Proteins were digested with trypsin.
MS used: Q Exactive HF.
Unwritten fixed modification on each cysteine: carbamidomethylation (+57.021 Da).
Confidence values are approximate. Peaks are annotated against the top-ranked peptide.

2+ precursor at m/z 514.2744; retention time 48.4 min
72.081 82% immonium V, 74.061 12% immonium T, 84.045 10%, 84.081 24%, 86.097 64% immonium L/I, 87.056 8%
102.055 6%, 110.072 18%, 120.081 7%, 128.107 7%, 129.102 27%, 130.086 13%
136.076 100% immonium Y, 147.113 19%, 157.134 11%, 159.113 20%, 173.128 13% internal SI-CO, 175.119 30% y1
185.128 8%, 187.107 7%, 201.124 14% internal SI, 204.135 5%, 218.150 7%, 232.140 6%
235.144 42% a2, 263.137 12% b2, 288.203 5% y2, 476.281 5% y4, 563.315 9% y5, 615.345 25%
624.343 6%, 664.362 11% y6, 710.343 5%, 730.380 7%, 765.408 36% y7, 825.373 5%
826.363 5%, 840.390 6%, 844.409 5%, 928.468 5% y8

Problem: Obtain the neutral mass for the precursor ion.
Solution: 1026.534 Da = 2 × (m/z − 1.00728).

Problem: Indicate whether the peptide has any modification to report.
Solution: The answer is no.

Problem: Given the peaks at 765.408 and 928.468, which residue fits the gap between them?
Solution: That is a gap of 163.060, so it matches tyrosine (Y) (residue mass 163.063).

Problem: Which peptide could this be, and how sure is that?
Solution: VYTTSTSIR (confident, 99%)

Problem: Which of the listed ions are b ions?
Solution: b2.

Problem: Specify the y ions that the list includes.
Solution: y1, y2, y4, y5, y6, y7 and y8.